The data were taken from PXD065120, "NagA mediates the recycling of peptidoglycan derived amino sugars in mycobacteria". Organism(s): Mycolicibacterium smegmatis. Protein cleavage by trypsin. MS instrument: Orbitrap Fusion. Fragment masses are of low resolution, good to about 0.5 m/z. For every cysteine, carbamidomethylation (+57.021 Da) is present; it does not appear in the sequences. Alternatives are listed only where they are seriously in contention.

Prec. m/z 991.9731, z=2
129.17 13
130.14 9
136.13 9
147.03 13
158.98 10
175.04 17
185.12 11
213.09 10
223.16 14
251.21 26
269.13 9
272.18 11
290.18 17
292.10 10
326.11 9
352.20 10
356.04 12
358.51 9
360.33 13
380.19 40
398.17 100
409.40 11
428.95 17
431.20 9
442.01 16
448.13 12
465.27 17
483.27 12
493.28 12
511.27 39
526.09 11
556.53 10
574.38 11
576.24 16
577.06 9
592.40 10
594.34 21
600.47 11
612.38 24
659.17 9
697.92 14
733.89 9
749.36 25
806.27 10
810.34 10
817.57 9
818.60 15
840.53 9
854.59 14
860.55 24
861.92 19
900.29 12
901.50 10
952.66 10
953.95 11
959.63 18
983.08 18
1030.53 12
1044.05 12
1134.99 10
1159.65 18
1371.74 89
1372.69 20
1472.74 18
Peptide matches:
- EMHLTPDEAVWAATAGGAR, probability 0.99
Modifications: none
Formula: C85H131N25O28S
Monoisotopic mass: 1981.9316 Da
Mass error: +0.0 ppm
Share of listed intensity explained: 49%
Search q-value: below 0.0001
Species: Mycolicibacterium smegmatis
Precursor neutral mass: 1981.932 Da
Residues whose order the peaks leave open: E1-M2, P6-D7, W11-T14, G16-A18
Assignments:
y1 175.04
y4 360.33
y5 431.20
y9 860.55
y10 959.63
y11 1030.53
y12 1159.65
y14 1371.74
y15 1472.74
y17++ 861.92
b3 398.17
b4 511.27
b5 612.38
b3-H2O 380.19
b4-H2O 493.28
b5-H2O 594.34
a4 483.27
precursor-H2O++ 983.08
y14 iso1 1372.69